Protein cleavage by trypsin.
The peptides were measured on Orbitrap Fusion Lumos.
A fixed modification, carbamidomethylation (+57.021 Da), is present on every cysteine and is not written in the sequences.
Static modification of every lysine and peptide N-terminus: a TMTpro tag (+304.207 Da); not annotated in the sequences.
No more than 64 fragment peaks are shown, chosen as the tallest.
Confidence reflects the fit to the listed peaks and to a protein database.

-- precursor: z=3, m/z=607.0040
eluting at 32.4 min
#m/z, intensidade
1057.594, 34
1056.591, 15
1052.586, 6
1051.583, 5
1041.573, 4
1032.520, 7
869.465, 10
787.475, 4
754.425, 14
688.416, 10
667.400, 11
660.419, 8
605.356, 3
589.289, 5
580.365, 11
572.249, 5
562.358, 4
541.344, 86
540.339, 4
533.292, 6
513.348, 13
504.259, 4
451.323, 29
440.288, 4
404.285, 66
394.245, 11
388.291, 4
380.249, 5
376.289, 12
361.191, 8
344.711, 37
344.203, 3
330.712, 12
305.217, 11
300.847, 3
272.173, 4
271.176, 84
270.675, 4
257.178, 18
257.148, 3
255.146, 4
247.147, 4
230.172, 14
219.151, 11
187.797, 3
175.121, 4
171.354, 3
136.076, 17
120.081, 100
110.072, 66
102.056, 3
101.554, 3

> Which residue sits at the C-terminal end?
The residue is lysine (K).

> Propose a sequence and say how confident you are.
VHFVYDSSEK
How sure: 0.99

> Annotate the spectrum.
mz,ion
120.081,imm(F)
541.344,b2
271.176,b2^2+
110.072,imm(H)
404.285,b1
344.711,b3^2+
451.323,y1
136.076,imm(Y)
754.425,y4
513.348,a2
376.289,a1
305.217,cleaved tag
667.400,y3
394.245,b4^2+
219.151,FV-CO internal
580.365,y2
869.465,y5
688.416,b3
660.419,a3
1032.520,y6
533.292,b6^2+
787.475,b4
247.147,FV internal
562.358,y2-H2O
102.056,imm(E)

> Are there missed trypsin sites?
Zero.

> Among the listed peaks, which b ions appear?
b1, b2, b3, b4 and b6.